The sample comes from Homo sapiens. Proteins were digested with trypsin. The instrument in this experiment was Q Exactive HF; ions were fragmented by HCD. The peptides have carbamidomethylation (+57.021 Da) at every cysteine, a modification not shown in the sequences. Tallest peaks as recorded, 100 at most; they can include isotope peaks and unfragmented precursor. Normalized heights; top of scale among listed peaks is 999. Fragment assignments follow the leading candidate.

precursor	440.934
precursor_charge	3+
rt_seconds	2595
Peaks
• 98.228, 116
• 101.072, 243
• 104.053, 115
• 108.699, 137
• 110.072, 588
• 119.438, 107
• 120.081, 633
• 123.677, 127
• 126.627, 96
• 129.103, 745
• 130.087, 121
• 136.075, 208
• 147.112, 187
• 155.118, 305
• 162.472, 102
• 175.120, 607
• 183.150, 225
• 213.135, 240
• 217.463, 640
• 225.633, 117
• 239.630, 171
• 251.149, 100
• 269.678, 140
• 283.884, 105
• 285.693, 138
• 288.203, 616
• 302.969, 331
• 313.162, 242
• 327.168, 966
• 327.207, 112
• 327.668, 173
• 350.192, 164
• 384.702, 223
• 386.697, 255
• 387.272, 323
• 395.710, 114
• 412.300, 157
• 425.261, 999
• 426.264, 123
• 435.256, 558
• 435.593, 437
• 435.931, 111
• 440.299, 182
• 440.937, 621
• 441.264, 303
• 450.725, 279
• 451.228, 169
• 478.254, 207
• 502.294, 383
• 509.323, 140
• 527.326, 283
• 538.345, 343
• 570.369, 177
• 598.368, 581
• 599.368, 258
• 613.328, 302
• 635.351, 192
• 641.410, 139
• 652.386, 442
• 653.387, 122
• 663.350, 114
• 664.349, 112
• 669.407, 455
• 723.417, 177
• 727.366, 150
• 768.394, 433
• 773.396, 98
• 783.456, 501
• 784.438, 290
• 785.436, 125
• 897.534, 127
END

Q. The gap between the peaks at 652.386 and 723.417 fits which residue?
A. The residue mass of alanine (A) is 71.037, which matches the gap of 71.031.

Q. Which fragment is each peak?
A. y1 +R (175.12); y2 +L (288.20); y3 +H (425.26); y3^2 (213.14); y4 +L (538.35); y4^2 (269.68); y5 +N (652.39); y6 +A (723.42); b3 +VRA (327.21); b5 +IS (527.33); b6 +A (598.37); b7 +A (669.41); b8 +N (783.46); y5-17 (635.35); b5-18 (509.32); a6 (570.37); a7 (641.41); parent-17^3 (435.26); parent^3 (440.94); int(LH) (251.15); H immonium (110.07); y3 13C (426.26); parent-17^3 13C (435.59); parent-17^3 13C2 (435.93); b6 13C (599.37); y5 13C (653.39)

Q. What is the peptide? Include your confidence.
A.
1) VRAISAANLHLR, near certain, 99%